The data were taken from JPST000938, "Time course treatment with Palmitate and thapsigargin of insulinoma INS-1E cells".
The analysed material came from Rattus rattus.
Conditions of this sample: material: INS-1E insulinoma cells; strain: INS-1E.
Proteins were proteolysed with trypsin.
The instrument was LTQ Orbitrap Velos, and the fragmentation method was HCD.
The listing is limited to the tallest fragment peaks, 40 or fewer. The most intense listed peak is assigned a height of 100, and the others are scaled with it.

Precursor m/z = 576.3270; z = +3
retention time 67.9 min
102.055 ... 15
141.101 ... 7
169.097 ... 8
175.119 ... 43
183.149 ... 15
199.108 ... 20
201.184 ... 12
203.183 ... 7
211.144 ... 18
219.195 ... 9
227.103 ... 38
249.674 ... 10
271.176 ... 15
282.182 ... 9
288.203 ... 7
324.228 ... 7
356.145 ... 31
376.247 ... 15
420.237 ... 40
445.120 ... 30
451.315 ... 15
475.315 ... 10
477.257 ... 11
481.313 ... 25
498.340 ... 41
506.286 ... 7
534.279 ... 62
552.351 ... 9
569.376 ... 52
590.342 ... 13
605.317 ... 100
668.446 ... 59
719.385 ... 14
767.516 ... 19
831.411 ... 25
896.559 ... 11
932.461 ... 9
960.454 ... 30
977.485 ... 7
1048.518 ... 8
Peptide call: [iTRAQ8plex]-DGGAPEEVVAPLLR - 0.99
PTMs: an iTRAQ 8-plex tag on the N-terminus
Molecular formula: C69[13C]7H127N20[15N]O24
Theoretical neutral mass: 1725.9568 Da
Precursor mass error: +1.4 ppm
Share of listed intensity explained: 84%
Backbone bonds with an ion: 11 of 13
Annotated peaks:
Imm-E: 102.055
int(AP-CO): 141.101
int(AP): 169.097
y1: 175.119
int(PL-CO): 183.149
int(PE-CO): 199.108
int(PL): 211.144
int(PE): 227.103
y4^2: 249.674
y2-NH3: 271.176
int(APL): 282.182
y2: 288.203
int(PLL): 324.228
int(PEE): 356.145
b1: 420.237
b2: 477.257
y4-NH3: 481.313
y4: 498.340
a3: 506.286
b3: 534.279
y5-NH3: 552.351
y5: 569.376
b4: 605.317
y6: 668.446
y7: 767.516
b6: 831.411
y8: 896.559
a7: 932.461
b7: 960.454